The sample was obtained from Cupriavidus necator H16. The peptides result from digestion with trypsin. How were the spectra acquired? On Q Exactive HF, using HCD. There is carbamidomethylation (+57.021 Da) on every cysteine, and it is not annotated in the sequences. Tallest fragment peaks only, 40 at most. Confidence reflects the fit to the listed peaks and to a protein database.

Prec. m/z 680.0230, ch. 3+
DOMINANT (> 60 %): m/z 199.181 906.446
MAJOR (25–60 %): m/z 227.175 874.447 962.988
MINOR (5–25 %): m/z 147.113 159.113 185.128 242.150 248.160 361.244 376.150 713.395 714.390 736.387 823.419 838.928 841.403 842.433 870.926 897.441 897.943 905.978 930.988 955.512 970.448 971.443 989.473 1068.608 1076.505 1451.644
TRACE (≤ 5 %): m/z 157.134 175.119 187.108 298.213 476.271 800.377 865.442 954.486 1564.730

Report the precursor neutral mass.
The expression (m/z − 1.00728) × 3 evaluates to 2037.047 Da.

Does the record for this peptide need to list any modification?
Yes, the peptide has oxidation on M11.

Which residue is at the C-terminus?
That is lysine (K).

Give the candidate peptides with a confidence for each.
{"ILAGDRVTLEM[Oxidation]SPYDLTK": "99%"}

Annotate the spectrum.
147.11: y(1), 157.13: LA-CO internal, 185.13: LA internal, 199.18: a(2), 227.18: b(2), 242.15: LAG internal, 248.16: y(2), 298.21: b(3), 361.24: y(3), 376.15: PYD internal, 476.27: y(4), 736.39: y(6), 823.42: y(7), 838.93: y(15)-CH4SO^2+, 870.93: y(15)^2+, 874.45: y(16)-CH4SO^2+, 897.44: y(16)-H2O^2+, 897.94: y(16)-H2O^2+ isotope, 906.45: y(16)^2+, 930.99: y(17)-CH4SO^2+, 962.99: y(17)^2+, 970.45: y(8), 1068.61: b(10)

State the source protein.
Translation initiation factor IF-1 1 (infA1, Q0K8Z9), residues 47 to 64.

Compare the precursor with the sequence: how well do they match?
Calc. m/z 680.0224, error +0.9 ppm.

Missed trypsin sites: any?
Missed after R6; count 1.